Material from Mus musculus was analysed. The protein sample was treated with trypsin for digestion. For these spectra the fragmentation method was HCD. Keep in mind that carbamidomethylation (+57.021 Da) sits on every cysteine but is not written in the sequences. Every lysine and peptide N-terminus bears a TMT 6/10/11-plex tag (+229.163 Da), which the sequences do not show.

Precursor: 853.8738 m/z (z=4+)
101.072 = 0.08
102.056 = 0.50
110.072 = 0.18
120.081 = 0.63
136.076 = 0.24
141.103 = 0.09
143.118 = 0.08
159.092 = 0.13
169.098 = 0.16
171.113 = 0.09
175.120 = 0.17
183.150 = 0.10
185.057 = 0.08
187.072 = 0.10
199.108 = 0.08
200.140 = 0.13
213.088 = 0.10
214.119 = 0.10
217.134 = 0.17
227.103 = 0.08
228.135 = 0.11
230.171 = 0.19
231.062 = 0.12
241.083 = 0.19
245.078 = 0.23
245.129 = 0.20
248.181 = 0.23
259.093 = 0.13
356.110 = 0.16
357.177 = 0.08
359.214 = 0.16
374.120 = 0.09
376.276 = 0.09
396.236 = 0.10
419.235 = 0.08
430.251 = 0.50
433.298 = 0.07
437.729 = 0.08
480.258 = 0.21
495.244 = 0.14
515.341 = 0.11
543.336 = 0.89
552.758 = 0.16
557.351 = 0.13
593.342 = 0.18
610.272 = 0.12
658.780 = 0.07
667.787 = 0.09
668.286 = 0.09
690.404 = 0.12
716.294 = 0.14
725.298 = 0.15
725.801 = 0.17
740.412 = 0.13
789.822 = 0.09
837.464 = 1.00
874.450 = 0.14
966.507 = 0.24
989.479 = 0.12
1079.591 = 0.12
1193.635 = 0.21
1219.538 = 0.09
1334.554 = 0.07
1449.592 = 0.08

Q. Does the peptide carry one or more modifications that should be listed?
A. The answer is yes: phosphorylation on S5.

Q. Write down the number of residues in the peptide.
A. 27 amino acid residues.

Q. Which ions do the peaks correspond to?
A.
837.464  y7
543.336  b3
120.081  immonium F
102.056  immonium E
430.251  b2
966.507  y8
245.078  internal DE
1193.635  y10
480.258  y4
245.129  internal PF
241.083  internal EE-H2O
230.171  cleaved tag
593.342  y5
217.134  internal PF-CO
175.120  y1
359.214  b1
356.110  internal DEE-H2O
874.450  b6-H3PO4
259.093  internal EE
200.140  internal NL-CO
740.412  y6
690.404  b4
1079.591  y9
989.479  b7-H3PO4
231.062  internal DD
228.135  internal NL
515.341  a3
214.119  internal VN
187.072  internal DA
171.113  internal AV
374.120  internal DEE
1219.538  b9-H3PO4
357.177  internal NLE
199.108  internal EP-CO
419.235  y7(2+)
227.103  internal EP
143.118  internal AV-CO
1449.592  b11-H3PO4
1334.554  b10-H3PO4

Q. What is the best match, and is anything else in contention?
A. EALFS(+79.97)DDDDDDEEEDAVNLEPFISAFR
Confidence: firm, 99%
Next best: none

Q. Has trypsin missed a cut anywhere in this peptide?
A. It has none.

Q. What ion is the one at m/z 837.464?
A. m/z 837.464 is labelled y7, which refers to the last 7 residues (PFISAFR), charge 1+.